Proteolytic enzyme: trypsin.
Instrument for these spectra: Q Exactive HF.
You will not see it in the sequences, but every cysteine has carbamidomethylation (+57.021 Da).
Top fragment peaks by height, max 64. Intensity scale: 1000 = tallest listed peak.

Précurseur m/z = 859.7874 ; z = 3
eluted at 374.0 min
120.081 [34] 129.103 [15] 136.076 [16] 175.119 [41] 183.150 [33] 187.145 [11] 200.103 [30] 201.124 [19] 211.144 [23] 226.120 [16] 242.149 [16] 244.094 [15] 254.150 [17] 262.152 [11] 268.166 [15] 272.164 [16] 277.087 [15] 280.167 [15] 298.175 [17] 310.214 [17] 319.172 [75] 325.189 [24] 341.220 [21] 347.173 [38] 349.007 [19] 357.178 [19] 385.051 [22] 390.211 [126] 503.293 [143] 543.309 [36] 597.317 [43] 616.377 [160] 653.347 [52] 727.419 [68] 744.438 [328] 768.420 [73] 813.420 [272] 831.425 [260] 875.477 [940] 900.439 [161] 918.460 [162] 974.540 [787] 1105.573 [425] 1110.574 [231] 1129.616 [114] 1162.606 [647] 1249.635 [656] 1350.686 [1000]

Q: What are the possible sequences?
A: GTLM[+15.9949]ELGISPIVTSGMVMQLLAGSR
Estimated probability: 0.99

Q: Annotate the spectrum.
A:
175.119	y1
183.150	int PI-CO
201.124	int IS
211.144	int PI
242.149	int QL
254.150	b3-H2O
262.152	y2
272.164	b3
277.087	int M[+15.9949]E
280.167	int ISP-H2O
298.175	int ISP
310.214	int PIV
319.172	y3
390.211	y4
503.293	y5
616.377	y6
727.419	y7-NH3
744.438	y7
813.420	b8-H2O
831.425	b8
875.477	y8
900.439	b9-H2O
918.460	b9
974.540	y9
1105.573	y10
1110.574	b11-H2O
1162.606	y11
1249.635	y12
1350.686	y13

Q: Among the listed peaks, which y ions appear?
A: y1, y2, y3, y4, y5, y6, y7, y8, y9, y10, y11, y12 and y13.

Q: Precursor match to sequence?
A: Error in ppm: +1.1 (calculated m/z 859.7865).

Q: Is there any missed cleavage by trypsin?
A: The peptide contains none.